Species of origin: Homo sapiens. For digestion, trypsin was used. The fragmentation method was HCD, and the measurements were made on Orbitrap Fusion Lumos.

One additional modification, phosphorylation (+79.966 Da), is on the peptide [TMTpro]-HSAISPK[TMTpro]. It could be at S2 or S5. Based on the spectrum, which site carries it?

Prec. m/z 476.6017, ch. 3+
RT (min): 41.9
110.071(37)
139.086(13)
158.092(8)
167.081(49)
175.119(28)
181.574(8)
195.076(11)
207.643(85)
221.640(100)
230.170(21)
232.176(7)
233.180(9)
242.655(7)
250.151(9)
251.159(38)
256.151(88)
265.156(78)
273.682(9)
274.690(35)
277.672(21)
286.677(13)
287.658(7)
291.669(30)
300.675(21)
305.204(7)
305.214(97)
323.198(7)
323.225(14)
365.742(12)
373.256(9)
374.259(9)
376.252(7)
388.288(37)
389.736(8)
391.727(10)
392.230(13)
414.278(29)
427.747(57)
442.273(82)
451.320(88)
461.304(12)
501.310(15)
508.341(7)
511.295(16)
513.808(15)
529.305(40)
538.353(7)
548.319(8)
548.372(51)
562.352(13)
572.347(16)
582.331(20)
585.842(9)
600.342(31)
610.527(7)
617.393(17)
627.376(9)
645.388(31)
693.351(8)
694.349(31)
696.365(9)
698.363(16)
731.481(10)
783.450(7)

S5 bears the modification, and the peptide is [TMTpro]-HSAIS[Phospho]PK[TMTpro]. ion(s): b2++ at 265.156, b2 at 529.305 and b3 at 600.342 | fits: S5 | does not fit: S2.

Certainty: 0.99
Matched peaks: 451.32 y1, 548.37 y2, 274.69 y2++, 442.27 b1, 221.64 b1++, 529.31 b2, 265.16 b2++, 600.34 b3, 300.68 b3++, 617.39 y3-H3PO4, 365.74 y4-H3PO4++, 511.30 b2-H2O, 256.15 b2-H2O++, 582.33 b3-H2O, 291.67 b3-H2O++, 391.73 b5-H3PO4++, 414.28 a1, 501.31 a2, 572.35 a3, 110.07 immonium H, 305.21 tag ion